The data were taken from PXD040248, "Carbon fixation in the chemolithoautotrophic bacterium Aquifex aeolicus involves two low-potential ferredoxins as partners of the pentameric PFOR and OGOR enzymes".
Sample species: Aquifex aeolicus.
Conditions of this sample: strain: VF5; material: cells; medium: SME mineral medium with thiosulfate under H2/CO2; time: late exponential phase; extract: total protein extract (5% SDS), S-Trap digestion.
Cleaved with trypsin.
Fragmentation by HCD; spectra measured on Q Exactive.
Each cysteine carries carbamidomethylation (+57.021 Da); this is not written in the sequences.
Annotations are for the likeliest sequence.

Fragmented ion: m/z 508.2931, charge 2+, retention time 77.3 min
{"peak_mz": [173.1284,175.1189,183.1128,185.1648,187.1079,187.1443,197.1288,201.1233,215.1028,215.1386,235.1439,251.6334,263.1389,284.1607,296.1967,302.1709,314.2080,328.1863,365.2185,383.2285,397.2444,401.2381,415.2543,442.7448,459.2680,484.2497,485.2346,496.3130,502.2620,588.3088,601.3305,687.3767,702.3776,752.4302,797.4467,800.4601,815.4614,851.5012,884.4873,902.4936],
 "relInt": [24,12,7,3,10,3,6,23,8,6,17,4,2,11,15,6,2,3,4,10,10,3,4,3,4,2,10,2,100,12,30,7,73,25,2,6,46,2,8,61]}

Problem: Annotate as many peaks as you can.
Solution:
mz,ion
173.13,a2
175.12,y1
183.11,b2-H2O
187.14,int. LT-CO
197.13,int. VP
201.12,b2
215.14,int. LT
251.63,y4++
284.16,int. SLT-H2O
296.20,b3-H2O
302.17,int. SLT
314.21,b3
397.24,b4-H2O
401.24,int. SLTV
415.25,b4
442.74,y8-H2O++
484.25,y4-H2O
485.23,y4-NH3
496.31,b5-H2O
502.26,y4
601.33,y5
702.38,y6
797.45,y7-H2O
815.46,y7
884.49,y8-H2O
902.49,y8

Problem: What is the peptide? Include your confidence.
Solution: ISLTVPTER [very strong]

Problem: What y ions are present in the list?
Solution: y1, y4, y5, y6, y7 and y8.

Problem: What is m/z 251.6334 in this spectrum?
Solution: m/z: 251.6334 | Ion: y4++ | Description: the last 4 residues (PTER), charge 2+